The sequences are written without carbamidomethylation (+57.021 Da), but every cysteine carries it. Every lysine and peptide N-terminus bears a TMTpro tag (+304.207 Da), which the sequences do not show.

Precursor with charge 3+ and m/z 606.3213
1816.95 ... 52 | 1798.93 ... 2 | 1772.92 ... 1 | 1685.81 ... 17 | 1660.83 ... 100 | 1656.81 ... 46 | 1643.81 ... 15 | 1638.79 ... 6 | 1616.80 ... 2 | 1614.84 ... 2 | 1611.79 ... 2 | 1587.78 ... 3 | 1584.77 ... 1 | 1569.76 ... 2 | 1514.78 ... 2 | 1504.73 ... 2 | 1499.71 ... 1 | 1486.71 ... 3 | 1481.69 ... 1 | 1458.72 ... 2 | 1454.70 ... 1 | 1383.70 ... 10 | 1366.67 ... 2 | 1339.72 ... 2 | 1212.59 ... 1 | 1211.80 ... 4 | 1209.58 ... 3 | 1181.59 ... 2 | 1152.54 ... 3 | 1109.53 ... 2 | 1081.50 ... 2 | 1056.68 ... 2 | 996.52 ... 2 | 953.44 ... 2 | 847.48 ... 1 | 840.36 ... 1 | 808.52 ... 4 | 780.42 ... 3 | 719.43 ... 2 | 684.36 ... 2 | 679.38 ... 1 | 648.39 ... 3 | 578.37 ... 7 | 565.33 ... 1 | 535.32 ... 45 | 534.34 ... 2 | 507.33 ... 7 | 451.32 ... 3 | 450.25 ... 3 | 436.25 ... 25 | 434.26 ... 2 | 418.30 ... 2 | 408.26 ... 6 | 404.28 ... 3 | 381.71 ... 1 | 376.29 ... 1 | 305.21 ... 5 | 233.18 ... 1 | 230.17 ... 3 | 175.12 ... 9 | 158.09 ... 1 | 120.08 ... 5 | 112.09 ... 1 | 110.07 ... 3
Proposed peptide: ETLAQLQQEFQR and a sodium ion in place of a proton (+21.982 Da), position not fixed by the fragments - tentative, 40%; or other - tentative, 60%
Measured neutral mass: 1815.942 Da
Assignments: 175.12 = y1, 450.25 = y3, 1383.70 = y11, 434.26 = b1, 648.39 = b3, 719.43 = b4, 847.48 = b5, 1514.78 = b10, 158.09 = y1-NH3, 840.36 = y6-NH3, 953.44 = y7-NH3, 1081.50 = y8-NH3, 1152.54 = y9-NH3, 1366.67 = y11-NH3, 1816.95 = prec, 112.09 = R-NH3 immonium, 120.08 = F immonium, 305.21 = whole tag

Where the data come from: Sample species: Rattus norvegicus. Sample details: material: hippocampus; time: young adult (8 weeks old at start); tmt mix: ethanol gavage and water gavage rats; fraction: 24. The enzyme used for digestion was trypsin. The mass spectrometer used for acquisition was Q Exactive HF.